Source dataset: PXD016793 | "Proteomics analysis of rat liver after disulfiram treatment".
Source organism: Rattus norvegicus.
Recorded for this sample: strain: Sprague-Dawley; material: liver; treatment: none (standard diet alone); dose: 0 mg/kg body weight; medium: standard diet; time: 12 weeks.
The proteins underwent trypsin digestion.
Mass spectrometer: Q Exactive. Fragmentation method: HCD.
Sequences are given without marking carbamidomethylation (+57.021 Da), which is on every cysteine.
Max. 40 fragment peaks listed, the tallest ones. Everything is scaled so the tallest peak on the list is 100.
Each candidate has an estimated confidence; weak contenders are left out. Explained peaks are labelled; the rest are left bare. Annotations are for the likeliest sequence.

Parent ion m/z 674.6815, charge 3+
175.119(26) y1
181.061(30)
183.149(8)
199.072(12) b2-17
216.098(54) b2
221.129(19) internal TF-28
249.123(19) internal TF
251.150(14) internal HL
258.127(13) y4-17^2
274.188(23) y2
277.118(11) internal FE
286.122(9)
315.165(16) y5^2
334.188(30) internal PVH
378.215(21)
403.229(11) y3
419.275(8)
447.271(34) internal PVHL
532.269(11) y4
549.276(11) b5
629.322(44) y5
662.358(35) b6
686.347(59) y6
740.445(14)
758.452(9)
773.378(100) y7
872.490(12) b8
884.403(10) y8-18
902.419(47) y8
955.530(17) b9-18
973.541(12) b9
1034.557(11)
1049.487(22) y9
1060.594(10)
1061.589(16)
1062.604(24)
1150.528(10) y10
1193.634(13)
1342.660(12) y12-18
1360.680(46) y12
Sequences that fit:
1) SQPVHLPLTFESGPEEVR | secure, 99%
Mods: none
Calculated mass: 2021.0218 Da
Mass error: +0.4 ppm
Explained intensity: 81%
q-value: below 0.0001
Observed mass: 2021.023 Da
Order not fixed by the main ion series: S1-Q2, P3-H5, P7-L8